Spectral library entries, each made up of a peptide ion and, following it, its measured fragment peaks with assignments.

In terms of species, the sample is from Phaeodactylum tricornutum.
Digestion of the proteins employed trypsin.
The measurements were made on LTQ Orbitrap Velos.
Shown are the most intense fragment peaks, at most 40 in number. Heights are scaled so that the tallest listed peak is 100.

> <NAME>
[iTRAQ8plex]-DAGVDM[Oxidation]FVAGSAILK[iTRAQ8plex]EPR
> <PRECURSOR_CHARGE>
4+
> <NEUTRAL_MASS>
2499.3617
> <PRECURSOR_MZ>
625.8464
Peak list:
219.15, 3
219.19, 4
221.19, 2
263.07, 11 internal DM[Oxidation]
272.17, 10 y2
274.69, 3
305.21, 3 cleaved tag
324.18, 3
381.70, 7
420.24, 5 b1
446.21, 3
451.31, 5
455.22, 23
473.76, 3
491.27, 4 b2
514.75, 4
528.75, 4
530.34, 4 y6^2+
532.29, 3
548.30, 14 b3
565.86, 3 y7^2+
605.60, 2
609.38, 8 y8^2+
609.84, 8
610.10, 10
619.37, 3 a4
637.39, 2
637.89, 45 y9^2+
647.36, 15 b4
663.32, 4
672.90, 5
673.41, 100 y10^2+
722.94, 37 y11^2+
762.39, 29 b5
796.47, 17 y12^2+
909.42, 33 b6
927.51, 2 y14^2+
946.60, 3 y5
1041.61, 3
1056.49, 16 b7
//
Certainty: confident

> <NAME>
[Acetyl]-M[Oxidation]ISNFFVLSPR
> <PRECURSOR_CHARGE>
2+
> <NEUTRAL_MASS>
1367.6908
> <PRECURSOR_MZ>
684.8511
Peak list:
101.07, 7
102.06, 9
110.07, 15
136.08, 19
141.09, 9
143.10, 7
145.11, 7
157.10, 7
159.10, 8
175.12, 29 y1
190.05, 100 b1
201.18, 26
203.18, 11
211.14, 9
219.19, 17
223.20, 7
255.15, 21 y2-NH3
272.17, 12 y2
305.21, 12
349.15, 10 internal SNF
359.20, 17 y3
394.31, 38
412.32, 56
419.25, 8
430.33, 52
433.27, 10
451.32, 16
472.29, 14 y4
518.35, 28
532.34, 7
561.37, 12
571.35, 13 y5
633.38, 7
651.28, 7 b5
667.34, 9
718.42, 13 y6
865.50, 8 y7
979.54, 8 y8
1066.57, 18 y9
1179.65, 10 y10
//
Certainty: confident

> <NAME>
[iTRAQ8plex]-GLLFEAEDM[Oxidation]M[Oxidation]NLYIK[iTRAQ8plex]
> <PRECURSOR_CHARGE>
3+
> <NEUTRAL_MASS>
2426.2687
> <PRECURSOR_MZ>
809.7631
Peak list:
136.08, 16 imm Y
145.11, 9
175.12, 9
201.18, 17
203.18, 10
205.19, 7
219.19, 26
221.20, 15
223.20, 8
262.09, 9 internal M[Oxidation]N
263.07, 7 internal DM[Oxidation]
277.12, 6 internal FE
305.21, 16 cleaved tag
316.11, 6 internal AED
362.23, 15 b1
409.12, 7 internal M[Oxidation]M[Oxidation]N
447.32, 6 a2
451.32, 100 y1
468.28, 7
475.32, 30 b2
564.40, 71 y2
588.40, 55 b3
713.86, 6
727.46, 85 y3
730.37, 6
735.47, 39 b4
762.36, 6
762.87, 8
818.91, 11
836.51, 6 a5
840.55, 18 y4
850.91, 15
864.51, 50 b5
935.55, 33 b6
954.59, 13 y5
1062.04, 6
1064.59, 32 b7
1161.62, 6 b8-H2O
1179.62, 33 b8
1326.65, 11 b9
//
Certainty: confident

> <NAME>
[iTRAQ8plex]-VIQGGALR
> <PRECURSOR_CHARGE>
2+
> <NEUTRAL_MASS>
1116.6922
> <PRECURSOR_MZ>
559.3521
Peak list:
141.10, 7
143.10, 6
145.11, 9
147.11, 7
158.09, 15 y1-NH3
159.10, 8
161.11, 8
168.14, 7
175.12, 68 y1
186.09, 8 internal QG
201.18, 20
203.18, 9
205.19, 8
219.19, 10
271.18, 19 y2-NH3
297.12, 8
299.17, 8 internal IQG
304.23, 10
305.21, 15
314.15, 8 internal QGGA
376.28, 8 a1
399.24, 9 y4-NH3
404.28, 52 b1
416.26, 7 y4
473.28, 25 y5
517.36, 14 b2
584.31, 14 y6-NH3
601.34, 41 y6
645.42, 6 b3
714.42, 70 y7
724.41, 10
759.47, 9 b5
813.49, 100
830.50, 10 b6
899.52, 10
969.59, 14
971.59, 22
973.60, 22
975.60, 15
977.60, 11
//
Certainty: confident